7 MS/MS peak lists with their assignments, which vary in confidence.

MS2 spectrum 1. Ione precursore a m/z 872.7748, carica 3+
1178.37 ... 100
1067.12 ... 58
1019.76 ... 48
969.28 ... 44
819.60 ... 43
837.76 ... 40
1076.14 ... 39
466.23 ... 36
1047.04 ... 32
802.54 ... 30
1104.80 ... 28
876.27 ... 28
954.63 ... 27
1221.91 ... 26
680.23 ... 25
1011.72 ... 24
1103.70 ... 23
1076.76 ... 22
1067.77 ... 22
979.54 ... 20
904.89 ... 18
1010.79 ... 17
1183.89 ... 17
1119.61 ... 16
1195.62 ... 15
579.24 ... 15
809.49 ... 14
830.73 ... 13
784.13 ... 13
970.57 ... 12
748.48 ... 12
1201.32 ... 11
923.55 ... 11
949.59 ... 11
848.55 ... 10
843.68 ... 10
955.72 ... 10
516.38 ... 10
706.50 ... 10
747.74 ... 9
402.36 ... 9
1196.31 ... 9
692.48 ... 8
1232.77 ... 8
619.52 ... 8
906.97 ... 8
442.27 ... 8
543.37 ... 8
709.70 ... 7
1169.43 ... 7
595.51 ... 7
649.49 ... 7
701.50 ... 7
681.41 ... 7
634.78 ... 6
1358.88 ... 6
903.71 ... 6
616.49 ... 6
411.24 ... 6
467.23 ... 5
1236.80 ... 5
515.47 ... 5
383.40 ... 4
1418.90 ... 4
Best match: LIALLANGEFH[Carbamidomethyl]SGEQLGETLGM[Oxidation]SR
Estimated confidence: 0.35
Next best: LIALLANGE[Carbamidomethyl]FHSGEQLGETLGM[Oxidation]SR 0.20; LIALLANGEFHSGE[Carbamidomethyl]QLGETLGM[Oxidation]SR 0.15; anything else 0.30
These differ only in where the modification sits.
Measured neutral mass: 2615.303 Da
Annotation (best match):
1178.37 ... 100 b22^2
1067.12 ... 58 b20-H2O^2
1019.76 ... 48 b19^2
969.28 ... 44 b18^2
819.60 ... 43 b15^2
837.76 ... 40 ?
1076.14 ... 39 b20^2
466.23 ... 36 y4
1047.04 ... 32 y19^2
802.54 ... 30 ?
1104.80 ... 28 b21^2
876.27 ... 28 b16^2
954.63 ... 27 y17^2
1221.91 ... 26 b23^2
680.23 ... 25 y6
1011.72 ... 24 y18^2
1103.70 ... 23 y20^2
1076.76 ... 22 ?
1067.77 ... 22 ?
979.54 ... 20 y9
904.89 ... 18 b17^2
1010.79 ... 17 ?
1183.89 ... 17 ?
1119.61 ... 16 ?
1195.62 ... 15 y22^2
579.24 ... 15 y5
809.49 ... 14 y7
830.73 ... 13 ?
784.13 ... 13 ?
970.57 ... 12 ?
748.48 ... 12 b8-H2O
1201.32 ... 11 ?
923.55 ... 11 ?
949.59 ... 11 ?
848.55 ... 10 ?
843.68 ... 10 ?
955.72 ... 10 ?
516.38 ... 10 ?
706.50 ... 10 ?
747.74 ... 9 ?
402.36 ... 9 ?
1196.31 ... 9 ?
692.48 ... 8 b7-NH3 or y19-H2O^3
1232.77 ... 8 ?
619.52 ... 8 ?
906.97 ... 8 ?
442.27 ... 8 ?
543.37 ... 8 ?
709.70 ... 7 b7
1169.43 ... 7 ?
595.51 ... 7 b6
649.49 ... 7 ?
701.50 ... 7 ?
681.41 ... 7 y6 M+1
634.78 ... 6 ?
1358.88 ... 6 ?
903.71 ... 6 ?
616.49 ... 6 ?
411.24 ... 6 b4
467.23 ... 5 y4 M+1
1236.80 ... 5 ?
515.47 ... 5 ?
383.40 ... 4 a4
1418.90 ... 4 ?

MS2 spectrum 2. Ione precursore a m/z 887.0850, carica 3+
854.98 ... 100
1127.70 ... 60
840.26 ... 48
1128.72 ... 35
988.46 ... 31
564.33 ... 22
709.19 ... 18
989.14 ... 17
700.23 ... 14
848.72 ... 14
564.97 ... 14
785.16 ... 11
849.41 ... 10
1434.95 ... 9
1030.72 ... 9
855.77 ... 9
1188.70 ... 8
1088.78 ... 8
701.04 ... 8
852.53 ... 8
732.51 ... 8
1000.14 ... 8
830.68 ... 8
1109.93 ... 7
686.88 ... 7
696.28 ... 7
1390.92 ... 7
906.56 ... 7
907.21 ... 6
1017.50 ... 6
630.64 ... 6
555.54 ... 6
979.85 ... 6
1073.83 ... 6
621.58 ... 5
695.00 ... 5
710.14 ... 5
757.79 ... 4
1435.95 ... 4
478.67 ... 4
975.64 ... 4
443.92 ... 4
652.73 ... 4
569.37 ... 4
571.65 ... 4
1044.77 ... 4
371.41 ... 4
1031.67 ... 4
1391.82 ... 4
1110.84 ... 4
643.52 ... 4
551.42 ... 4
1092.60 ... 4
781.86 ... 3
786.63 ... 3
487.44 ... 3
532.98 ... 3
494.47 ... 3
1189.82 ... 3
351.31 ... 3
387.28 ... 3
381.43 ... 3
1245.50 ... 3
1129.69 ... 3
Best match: TS[Phospho]SESIYSRPGSSIPGSPGHTIYAK
Estimated confidence: 0.30
Next best: TSS[Phospho]ESIYSRPGSSIPGSPGHTIYAK 0.25; TSSES[Phospho]IYSRPGSSIPGSPGHTIYAK 0.20; T[Phospho]SSESIYSRPGSSIPGSPGHTIYAK 0.20
These differ only in where the modification sits.
Measured neutral mass: 2658.233 Da
Annotation (best match):
854.98 ... 100 ?
1127.70 ... 60 y11
840.26 ... 48 ?
1128.72 ... 35 y11 M+1
988.46 ... 31 y19^2
564.33 ... 22 y11^2
709.19 ... 18 ?
989.14 ... 17 ?
700.23 ... 14 ?
848.72 ... 14 ?
564.97 ... 14 ?
785.16 ... 11 y16^2
849.41 ... 10 ?
1434.95 ... 9 b14-H3PO4
1030.72 ... 9 y10
855.77 ... 9 ?
1188.70 ... 8 b10
1088.78 ... 8 ?
701.04 ... 8 ?
852.53 ... 8 ?
732.51 ... 8 y6
1000.14 ... 8 ?
830.68 ... 8 ?
1109.93 ... 7 ?
686.88 ... 7 ?
696.28 ... 7 ?
1390.92 ... 7 ?
906.56 ... 7 y18^2
907.21 ... 6 ?
1017.50 ... 6 ?
630.64 ... 6 ?
555.54 ... 6 ?
979.85 ... 6 ?
1073.83 ... 6 ?
621.58 ... 5 ?
695.00 ... 5 ?
710.14 ... 5 ?
757.79 ... 4 ?
1435.95 ... 4 b14-H3PO4 M+1
478.67 ... 4 ?
975.64 ... 4 ?
443.92 ... 4 y8^2
652.73 ... 4 ?
569.37 ... 4 ?
571.65 ... 4 ?
1044.77 ... 4 y20^2
371.41 ... 4 ?
1031.67 ... 4 y10 M+1
1391.82 ... 4 ?
1110.84 ... 4 ?
643.52 ... 4 ?
551.42 ... 4 ?
1092.60 ... 4 ?
781.86 ... 3 ?
786.63 ... 3 ?
487.44 ... 3 y9^2
532.98 ... 3 ?
494.47 ... 3 y4
1189.82 ... 3 b10 M+1
351.31 ... 3 ?
387.28 ... 3 b4-H3PO4
381.43 ... 3 y3
1245.50 ... 3 ?
1129.69 ... 3 ?

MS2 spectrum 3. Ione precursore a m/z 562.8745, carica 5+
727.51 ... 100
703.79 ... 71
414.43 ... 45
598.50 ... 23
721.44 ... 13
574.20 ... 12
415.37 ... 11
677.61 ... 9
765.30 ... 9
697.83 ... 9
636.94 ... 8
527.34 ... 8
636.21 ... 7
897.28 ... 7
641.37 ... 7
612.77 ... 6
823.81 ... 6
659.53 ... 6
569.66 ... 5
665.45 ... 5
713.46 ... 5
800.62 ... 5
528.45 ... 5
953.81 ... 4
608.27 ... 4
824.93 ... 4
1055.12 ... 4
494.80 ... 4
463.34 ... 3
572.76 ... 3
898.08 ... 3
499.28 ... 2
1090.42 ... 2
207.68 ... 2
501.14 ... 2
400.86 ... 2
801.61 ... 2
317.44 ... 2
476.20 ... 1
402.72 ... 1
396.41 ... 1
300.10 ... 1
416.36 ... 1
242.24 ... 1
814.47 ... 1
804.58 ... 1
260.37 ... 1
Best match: [Carbamidomethyl]-GSDPSTHQRPPSEMADFLSDAIPGLK
Estimated confidence: 0.15
Next best: GSDPSTHQRPPSEM[Carbamidomethyl]ADFLSDAIPGLK 0.10; anything else 0.75
These differ only in where the modification sits.
Measured neutral mass: 2809.336 Da
Annotation (best match):
727.51 ... 100 ?
703.79 ... 71 ?
414.43 ... 45 y4
598.50 ... 23 y6
721.44 ... 13 b7-H2O
574.20 ... 12 ?
415.37 ... 11 y4 M+1
677.61 ... 9 ?
765.30 ... 9 ?
697.83 ... 9 ?
636.94 ... 8 ?
527.34 ... 8 y5
636.21 ... 7 ?
897.28 ... 7 ?
641.37 ... 7 ?
612.77 ... 6 ?
823.81 ... 6 ?
659.53 ... 6 ?
569.66 ... 5 ?
665.45 ... 5 ?
713.46 ... 5 y7
800.62 ... 5 y8
528.45 ... 5 ?
953.81 ... 4 ?
608.27 ... 4 ?
824.93 ... 4 ?
1055.12 ... 4 ?
494.80 ... 4 ?
463.34 ... 3 ?
572.76 ... 3 ?
898.08 ... 3 ?
499.28 ... 2 ?
1090.42 ... 2 ?
207.68 ... 2 ?
501.14 ... 2 b5
400.86 ... 2 y8^2
801.61 ... 2 y8 M+1
317.44 ... 2 ?
476.20 ... 1 ?
402.72 ... 1 ?
396.41 ... 1 ?
300.10 ... 1 ?
416.36 ... 1 ?
242.24 ... 1 ?
814.47 ... 1 ?
804.58 ... 1 ?
260.37 ... 1 ?

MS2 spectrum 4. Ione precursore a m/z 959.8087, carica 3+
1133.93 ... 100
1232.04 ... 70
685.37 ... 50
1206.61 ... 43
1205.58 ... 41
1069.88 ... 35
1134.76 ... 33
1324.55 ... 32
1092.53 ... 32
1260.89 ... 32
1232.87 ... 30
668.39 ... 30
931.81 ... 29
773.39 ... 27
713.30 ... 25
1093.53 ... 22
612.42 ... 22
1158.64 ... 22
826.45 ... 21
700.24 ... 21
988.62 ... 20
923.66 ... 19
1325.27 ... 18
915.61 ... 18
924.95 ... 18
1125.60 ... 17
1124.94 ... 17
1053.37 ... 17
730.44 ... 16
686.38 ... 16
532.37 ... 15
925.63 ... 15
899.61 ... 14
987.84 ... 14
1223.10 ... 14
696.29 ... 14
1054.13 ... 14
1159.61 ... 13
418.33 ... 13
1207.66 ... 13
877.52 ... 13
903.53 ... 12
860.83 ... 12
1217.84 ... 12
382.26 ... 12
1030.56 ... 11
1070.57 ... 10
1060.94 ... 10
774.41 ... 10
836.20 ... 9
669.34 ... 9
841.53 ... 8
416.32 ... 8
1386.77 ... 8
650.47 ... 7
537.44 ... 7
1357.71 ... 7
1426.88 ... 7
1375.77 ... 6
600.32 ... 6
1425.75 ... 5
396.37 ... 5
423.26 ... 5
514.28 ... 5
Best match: GSIDREDGSLQGPIGNQHIYQPVGKPD
Estimated confidence: 0.90
Intensity explained: 40%; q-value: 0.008; Measured neutral mass: 2876.404 Da; Order not fixed by the main ion series: G1-D4, R5-D7, G8-L10, G12-I14, G15-H18, P22-V23, G24-K25, P26-D27
Annotation:
1133.93 ... 100 b21^2
1232.04 ... 70 b23^2
685.37 ... 50 ?
1206.61 ... 43 ?
1205.58 ... 41 ?
1069.88 ... 35 b20^2
1134.76 ... 33 ?
1324.55 ... 32 b25^2
1092.53 ... 32 ?
1260.89 ... 32 ?
1232.87 ... 30 ?
668.39 ... 30 ?
931.81 ... 29 b18^2
773.39 ... 27 b7
713.30 ... 25 b14^2
1093.53 ... 22 ?
612.42 ... 22 y6
1158.64 ... 22 b11
826.45 ... 21 ?
700.24 ... 21 ?
988.62 ... 20 ?
923.66 ... 19 ?
1325.27 ... 18 ?
915.61 ... 18 y17-H2O^2 or b26^3
924.95 ... 18 y17^2
1125.60 ... 17 ?
1124.94 ... 17 ?
1053.37 ... 17 y20^2
730.44 ... 16 ?
686.38 ... 16 ?
532.37 ... 15 ?
925.63 ... 15 ?
899.61 ... 14 ?
987.84 ... 14 ?
1223.10 ... 14 ?
696.29 ... 14 ?
1054.13 ... 14 ?
1159.61 ... 13 b11 M+1
418.33 ... 13 ?
1207.66 ... 13 ?
877.52 ... 13 ?
903.53 ... 12 y8
860.83 ... 12 y16^2
1217.84 ... 12 ?
382.26 ... 12 ?
1030.56 ... 11 b10
1070.57 ... 10 ?
1060.94 ... 10 ?
774.41 ... 10 b7 M+1
836.20 ... 9 y23^3
669.34 ... 9 ?
841.53 ... 8 ?
416.32 ... 8 y4
1386.77 ... 8 ?
650.47 ... 7 ?
537.44 ... 7 ?
1357.71 ... 7 ?
1426.88 ... 7 ?
1375.77 ... 6 ?
600.32 ... 6 ?
1425.75 ... 5 b14
396.37 ... 5 ?
423.26 ... 5 ?
514.28 ... 5 ?

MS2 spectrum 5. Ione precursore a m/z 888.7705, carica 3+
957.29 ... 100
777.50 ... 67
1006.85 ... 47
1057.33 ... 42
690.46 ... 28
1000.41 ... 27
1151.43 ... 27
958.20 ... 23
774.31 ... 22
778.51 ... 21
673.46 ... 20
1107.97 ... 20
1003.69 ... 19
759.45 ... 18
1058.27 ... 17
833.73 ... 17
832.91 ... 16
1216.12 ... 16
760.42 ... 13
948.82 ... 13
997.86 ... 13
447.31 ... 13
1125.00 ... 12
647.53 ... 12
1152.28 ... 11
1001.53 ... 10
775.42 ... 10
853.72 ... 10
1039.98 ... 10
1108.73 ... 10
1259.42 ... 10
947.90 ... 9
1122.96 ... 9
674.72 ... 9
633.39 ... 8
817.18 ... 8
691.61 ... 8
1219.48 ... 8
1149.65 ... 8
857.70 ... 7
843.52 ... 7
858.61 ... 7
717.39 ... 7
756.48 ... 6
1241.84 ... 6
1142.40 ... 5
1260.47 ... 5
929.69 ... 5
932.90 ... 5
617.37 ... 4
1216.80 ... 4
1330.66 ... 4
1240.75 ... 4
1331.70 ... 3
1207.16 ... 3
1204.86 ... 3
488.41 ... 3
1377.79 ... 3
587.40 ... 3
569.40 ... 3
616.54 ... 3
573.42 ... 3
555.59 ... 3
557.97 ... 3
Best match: FSESTTVFTGQC[Carbamidomethyl]FIDRN[Deamidated]GKEVLK
Estimated confidence: 0.80
Next best: anything else 0.20
Measured neutral mass: 2663.290 Da
Annotation:
957.29 ... 100 y16^2
777.50 ... 67 ?
1006.85 ... 47 y17^2
1057.33 ... 42 y18^2 or b10
690.46 ... 28 ?
1000.41 ... 27 b9
1151.43 ... 27 y20^2
958.20 ... 23 ?
774.31 ... 22 ?
778.51 ... 21 ?
673.46 ... 20 y6 or b12^2
1107.97 ... 20 y19^2
1003.69 ... 19 ?
759.45 ... 18 ?
1058.27 ... 17 ?
833.73 ... 17 ?
832.91 ... 16 y14^2
1216.12 ... 16 ?
760.42 ... 13 ?
948.82 ... 13 ?
997.86 ... 13 ?
447.31 ... 13 ?
1125.00 ... 12 ?
647.53 ... 12 ?
1152.28 ... 11 ?
1001.53 ... 10 b9 M+1
775.42 ... 10 ?
853.72 ... 10 ?
1039.98 ... 10 ?
1108.73 ... 10 ?
1259.42 ... 10 y22^2 or b22^2
947.90 ... 9 ?
1122.96 ... 9 ?
674.72 ... 9 ?
633.39 ... 8 ?
817.18 ... 8 ?
691.61 ... 8 ?
1219.48 ... 8 ?
1149.65 ... 8 ?
857.70 ... 7 ?
843.52 ... 7 ?
858.61 ... 7 ?
717.39 ... 7 ?
756.48 ... 6 ?
1241.84 ... 6 ?
1142.40 ... 5 ?
1260.47 ... 5 ?
929.69 ... 5 ?
932.90 ... 5 ?
617.37 ... 4 ?
1216.80 ... 4 ?
1330.66 ... 4 ?
1240.75 ... 4 ?
1331.70 ... 3 ?
1207.16 ... 3 ?
1204.86 ... 3 ?
488.41 ... 3 y4
1377.79 ... 3 ?
587.40 ... 3 ?
569.40 ... 3 ?
616.54 ... 3 y5
573.42 ... 3 ?
555.59 ... 3 ?
557.97 ... 3 ?

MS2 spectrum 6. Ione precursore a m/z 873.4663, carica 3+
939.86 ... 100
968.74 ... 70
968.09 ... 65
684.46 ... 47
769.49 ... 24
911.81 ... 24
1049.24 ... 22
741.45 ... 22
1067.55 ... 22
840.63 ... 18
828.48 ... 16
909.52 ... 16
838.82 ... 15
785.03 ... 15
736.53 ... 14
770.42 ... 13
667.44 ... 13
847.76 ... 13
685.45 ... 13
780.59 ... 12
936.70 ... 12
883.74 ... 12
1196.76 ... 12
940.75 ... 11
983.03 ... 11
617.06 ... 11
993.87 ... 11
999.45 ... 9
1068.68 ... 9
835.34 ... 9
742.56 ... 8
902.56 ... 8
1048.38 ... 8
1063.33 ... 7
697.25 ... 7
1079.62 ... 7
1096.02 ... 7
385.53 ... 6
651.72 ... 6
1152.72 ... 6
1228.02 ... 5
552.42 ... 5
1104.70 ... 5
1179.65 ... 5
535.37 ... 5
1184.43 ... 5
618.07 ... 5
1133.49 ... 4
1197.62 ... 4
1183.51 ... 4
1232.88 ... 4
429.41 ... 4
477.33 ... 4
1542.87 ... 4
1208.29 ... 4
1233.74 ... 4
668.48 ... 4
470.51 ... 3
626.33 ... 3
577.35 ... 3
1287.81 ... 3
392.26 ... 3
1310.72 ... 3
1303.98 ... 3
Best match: DTIVLLC[Carbamidomethyl]KPE[Carbamidomethyl]PELNAAIPSANPAK
Estimated confidence: 0.20
Next best: DTIVLLC[Carbamidomethyl]K[Carbamidomethyl]PEPELNAAIPSANPAK 0.10; anything else 0.70
These differ only in where the modification sits.
Measured neutral mass: 2617.377 Da
Annotation (best match):
939.86 ... 100 y10
968.74 ... 70 ?
968.09 ... 65 b17^2
684.46 ... 47 y7
769.49 ... 24 ?
911.81 ... 24 b16^2
1049.24 ... 22 ?
741.45 ... 22 ?
1067.55 ... 22 ?
840.63 ... 18 b14^2
828.48 ... 16 ?
909.52 ... 16 ?
838.82 ... 15 y16^2
785.03 ... 15 ?
736.53 ... 14 ?
770.42 ... 13 ?
667.44 ... 13 y7-NH3
847.76 ... 13 ?
685.45 ... 13 y7 M+1
780.59 ... 12 ?
936.70 ... 12 ?
883.74 ... 12 ?
1196.76 ... 12 ?
940.75 ... 11 y10 M+1
983.03 ... 11 ?
617.06 ... 11 ?
993.87 ... 11 ?
999.45 ... 9 ?
1068.68 ... 9 ?
835.34 ... 9 y23^3
742.56 ... 8 ?
902.56 ... 8 y17^2 or b16-H2O^2
1048.38 ... 8 ?
1063.33 ... 7 ?
697.25 ... 7 ?
1079.62 ... 7 ?
1096.02 ... 7 ?
385.53 ... 6 ?
651.72 ... 6 ?
1152.72 ... 6 b21^2
1228.02 ... 5 ?
552.42 ... 5 ?
1104.70 ... 5 ?
1179.65 ... 5 ?
535.37 ... 5 ?
1184.43 ... 5 ?
618.07 ... 5 ?
1133.49 ... 4 ?
1197.62 ... 4 ?
1183.51 ... 4 ?
1232.88 ... 4 ?
429.41 ... 4 ?
477.33 ... 4 ?
1542.87 ... 4 ?
1208.29 ... 4 ?
1233.74 ... 4 ?
668.48 ... 4 y7-NH3 M+1
470.51 ... 3 y10^2
626.33 ... 3 ?
577.35 ... 3 ?
1287.81 ... 3 ?
392.26 ... 3 ?
1310.72 ... 3 ?
1303.98 ... 3 ?

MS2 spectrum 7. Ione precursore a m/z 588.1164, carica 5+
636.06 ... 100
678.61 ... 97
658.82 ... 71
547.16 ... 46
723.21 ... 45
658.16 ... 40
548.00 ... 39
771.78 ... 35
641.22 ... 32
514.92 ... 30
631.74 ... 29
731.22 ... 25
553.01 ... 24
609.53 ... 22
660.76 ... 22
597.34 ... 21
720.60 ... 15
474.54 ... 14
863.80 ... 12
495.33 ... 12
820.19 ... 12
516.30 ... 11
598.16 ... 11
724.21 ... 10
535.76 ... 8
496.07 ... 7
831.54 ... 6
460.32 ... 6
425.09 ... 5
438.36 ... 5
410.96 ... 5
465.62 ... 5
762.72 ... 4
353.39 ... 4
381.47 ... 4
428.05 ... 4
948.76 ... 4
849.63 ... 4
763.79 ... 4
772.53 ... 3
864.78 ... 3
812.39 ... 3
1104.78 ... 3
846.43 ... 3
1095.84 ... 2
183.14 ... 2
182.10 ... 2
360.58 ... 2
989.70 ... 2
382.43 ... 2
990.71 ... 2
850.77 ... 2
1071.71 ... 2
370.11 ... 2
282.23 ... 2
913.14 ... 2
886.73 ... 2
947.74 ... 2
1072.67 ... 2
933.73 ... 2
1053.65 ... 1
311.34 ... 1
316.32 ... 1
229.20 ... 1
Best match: QVAVRPQSVFVSPPPKDN[Deamidated]NLSC[Carbamidomethyl]ALRR
Estimated confidence: 0.65
Next best: QVAVRPQSVFVSPPPKDNN[Deamidated]LSC[Carbamidomethyl]ALRR 0.20; anything else 0.15
These differ only in where the modification sits.
Measured neutral mass: 2935.546 Da
Annotation (best match):
636.06 ... 100 ?
678.61 ... 97 ?
658.82 ... 71 ?
547.16 ... 46 y14^3
723.21 ... 45 y12^2
658.16 ... 40 y17^3
548.00 ... 39 ?
771.78 ... 35 y13^2
641.22 ... 32 ?
514.92 ... 30 y13^3
631.74 ... 29 ?
731.22 ... 25 ?
553.01 ... 24 y9^2
609.53 ... 22 ?
660.76 ... 22 ?
597.34 ... 21 b11-H2O^2
720.60 ... 15 ?
474.54 ... 14 ?
863.80 ... 12 ?
495.33 ... 12 y8^2
820.19 ... 12 y14^2
516.30 ... 11 ?
598.16 ... 11 ?
724.21 ... 10 ?
535.76 ... 8 ?
496.07 ... 7 ?
831.54 ... 6 ?
460.32 ... 6 ?
425.09 ... 5 ?
438.36 ... 5 y7^2
410.96 ... 5 ?
465.62 ... 5 ?
762.72 ... 4 ?
353.39 ... 4 ?
381.47 ... 4 ?
428.05 ... 4 ?
948.76 ... 4 ?
849.63 ... 4 ?
763.79 ... 4 ?
772.53 ... 3 ?
864.78 ... 3 ?
812.39 ... 3 ?
1104.78 ... 3 ?
846.43 ... 3 ?
1095.84 ... 2 ?
183.14 ... 2 ?
182.10 ... 2 ?
360.58 ... 2 ?
989.70 ... 2 y8
382.43 ... 2 ?
990.71 ... 2 ?
850.77 ... 2 ?
1071.71 ... 2 ?
370.11 ... 2 ?
282.23 ... 2 ?
913.14 ... 2 ?
886.73 ... 2 ?
947.74 ... 2 ?
1072.67 ... 2 ?
933.73 ... 2 ?
1053.65 ... 1 ?
311.34 ... 1 ?
316.32 ... 1 ?
229.20 ... 1 ?

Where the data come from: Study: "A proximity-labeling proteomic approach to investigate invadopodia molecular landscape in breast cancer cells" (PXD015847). The biological material was derived from Homo sapiens. Proteolysis: trypsin. Instrument: LTQ Orbitrap Velos. Fragment masses are of low resolution, good to about 0.5 m/z.